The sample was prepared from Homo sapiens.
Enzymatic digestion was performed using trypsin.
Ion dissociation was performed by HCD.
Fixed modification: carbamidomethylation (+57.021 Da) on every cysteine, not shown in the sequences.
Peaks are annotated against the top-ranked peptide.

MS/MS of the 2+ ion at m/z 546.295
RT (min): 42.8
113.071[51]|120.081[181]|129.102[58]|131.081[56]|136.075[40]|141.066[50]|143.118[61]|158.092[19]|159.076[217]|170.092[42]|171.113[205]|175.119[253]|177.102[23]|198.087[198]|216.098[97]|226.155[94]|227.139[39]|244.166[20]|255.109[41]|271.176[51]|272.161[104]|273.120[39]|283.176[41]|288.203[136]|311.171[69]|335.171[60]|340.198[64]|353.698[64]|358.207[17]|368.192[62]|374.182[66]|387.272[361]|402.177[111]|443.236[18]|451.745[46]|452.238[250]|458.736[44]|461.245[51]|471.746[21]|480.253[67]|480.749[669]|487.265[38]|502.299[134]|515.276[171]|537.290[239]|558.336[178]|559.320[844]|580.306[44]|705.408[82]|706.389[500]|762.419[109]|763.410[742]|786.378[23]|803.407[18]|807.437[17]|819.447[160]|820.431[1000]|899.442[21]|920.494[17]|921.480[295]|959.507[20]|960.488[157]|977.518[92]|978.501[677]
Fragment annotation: 120.081 Imm-F, 131.081 internal GT-CO, 141.066 internal GT-H2O, 143.118 a2, 158.092 y1-NH3, 159.076 internal GT, 171.113 b2, 175.119 y1, 198.087 internal GTG-H2O, 216.098 internal GTG, 244.166 a3, 271.176 y2-NH3, 272.161 b3, 273.120 internal GTGG, 288.203 y2, 311.171 b4-H2O, 353.698 y6^2, 368.192 b5-H2O, 387.272 y3, 452.238 y9-H2O^2, 461.245 y9^2, 480.749 y10-H2O^2, 502.299 y4, 537.290 prec-H2O^2, 559.320 y5, 706.389 y6, 763.410 y7, 786.378 b9-H2O, 803.407 y8-NH3, 820.431 y8, 921.480 y9, 960.488 y10-H2O, 978.501 y10
Peptide candidates:
- LGTGGFGN[+0.9840]VIR (prob. 0.99)
Chemical formula: C48H78N14O15 | Monoisotopic mass: 1090.5771 Da | Bond coverage: 10 of 10 | Protein: Inhibitor of nuclear factor kappa-B kinase subunit beta (IKBKB, O14920) | Residues: 21-31 | Organism: Homo sapiens | Neutral mass: 1090.575 Da